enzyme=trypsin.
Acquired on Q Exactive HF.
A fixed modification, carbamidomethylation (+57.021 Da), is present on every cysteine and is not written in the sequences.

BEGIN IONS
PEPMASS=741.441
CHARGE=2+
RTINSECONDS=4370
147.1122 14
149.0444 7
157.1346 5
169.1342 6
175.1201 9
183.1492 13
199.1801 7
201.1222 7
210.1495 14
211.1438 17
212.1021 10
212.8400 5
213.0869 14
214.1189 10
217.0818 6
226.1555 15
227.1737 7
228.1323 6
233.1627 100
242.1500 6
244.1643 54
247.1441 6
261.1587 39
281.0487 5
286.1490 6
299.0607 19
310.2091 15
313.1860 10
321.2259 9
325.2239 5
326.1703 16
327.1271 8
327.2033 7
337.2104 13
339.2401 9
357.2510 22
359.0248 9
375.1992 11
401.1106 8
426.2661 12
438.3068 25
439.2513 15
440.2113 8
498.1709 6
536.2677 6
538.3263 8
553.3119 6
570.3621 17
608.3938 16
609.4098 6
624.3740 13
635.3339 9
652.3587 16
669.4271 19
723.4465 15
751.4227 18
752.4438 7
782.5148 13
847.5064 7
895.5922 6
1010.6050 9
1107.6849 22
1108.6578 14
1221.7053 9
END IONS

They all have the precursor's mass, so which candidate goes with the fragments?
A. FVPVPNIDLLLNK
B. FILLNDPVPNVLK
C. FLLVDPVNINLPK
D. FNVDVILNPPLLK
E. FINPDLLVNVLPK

E: FINPDLLVNVLPK.

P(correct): 99%
Identified fragments:
147.11 y1
226.16 y2-H2O
233.16 a2
244.16 y2
261.16 b2
310.21 int. VLP
313.19 int. VNV
326.17 int. PDL
327.13 int. NPD
327.20 int. LVN
339.24 y3-H2O
357.25 y3
375.20 b3
426.27 int. LVNV
438.31 y4-H2O
439.25 int. PDLL
440.21 int. INPD
570.36 y5
669.43 y6
782.51 y7
895.59 y8
1010.61 y9
1107.68 y10
1221.71 y11